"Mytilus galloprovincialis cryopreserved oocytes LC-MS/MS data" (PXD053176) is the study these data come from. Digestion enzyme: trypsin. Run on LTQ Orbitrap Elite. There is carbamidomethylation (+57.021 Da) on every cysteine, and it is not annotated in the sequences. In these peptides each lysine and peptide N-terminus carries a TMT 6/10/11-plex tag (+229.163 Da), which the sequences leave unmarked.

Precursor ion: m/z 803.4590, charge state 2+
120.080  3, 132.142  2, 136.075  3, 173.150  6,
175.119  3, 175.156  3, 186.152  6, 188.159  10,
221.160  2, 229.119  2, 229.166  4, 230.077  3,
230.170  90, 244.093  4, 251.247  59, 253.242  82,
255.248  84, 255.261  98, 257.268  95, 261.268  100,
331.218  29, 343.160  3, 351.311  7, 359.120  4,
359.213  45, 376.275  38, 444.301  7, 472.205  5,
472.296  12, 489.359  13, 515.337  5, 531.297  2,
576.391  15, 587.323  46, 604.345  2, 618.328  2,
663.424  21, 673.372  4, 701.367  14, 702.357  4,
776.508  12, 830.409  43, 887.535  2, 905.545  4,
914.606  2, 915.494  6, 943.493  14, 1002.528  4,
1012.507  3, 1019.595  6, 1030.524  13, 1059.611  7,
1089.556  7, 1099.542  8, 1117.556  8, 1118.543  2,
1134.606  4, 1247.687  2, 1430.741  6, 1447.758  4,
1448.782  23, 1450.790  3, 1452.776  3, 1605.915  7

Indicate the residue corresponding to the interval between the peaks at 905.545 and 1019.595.
The difference is 114.050, which corresponds to asparagine (N), residue mass 114.043.

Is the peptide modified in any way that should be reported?
Negative.

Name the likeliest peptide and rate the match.
1) ELDNELSSIK, confident

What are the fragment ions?
ion	m/z
y1	376.28
y2	489.36
y3	576.39
y4	663.42
y5	776.51
y6	905.55
y7	1019.60
b1	359.21
b2	472.30
b3	587.32
b4	701.37
b5	830.41
b6	943.49
b7	1030.52
b8	1117.56
y6-H2O	887.54
b7-H2O	1012.51
b8-H2O	1099.54
a1	331.22
a2	444.30
a4	673.37
a6	915.49
a7	1002.53
a8	1089.56
precursor	1605.92
int LDN	343.16
int DNE	359.12
int LDNE	472.21
tag ion	230.17

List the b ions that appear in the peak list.
b1, b2, b3, b4, b5, b6, b7 and b8.

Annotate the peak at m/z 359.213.
The peak at m/z 359.213 is assigned to b1, which represents the first residue (E), charge 1+.

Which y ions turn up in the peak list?
y1, y2, y3, y4, y5, y6 and y7.

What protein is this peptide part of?
Glucosidase 2 subunit beta (MGAL_10B008376, A0A8B6BHJ8), residues 419 to 428 (shared; other genes: 1).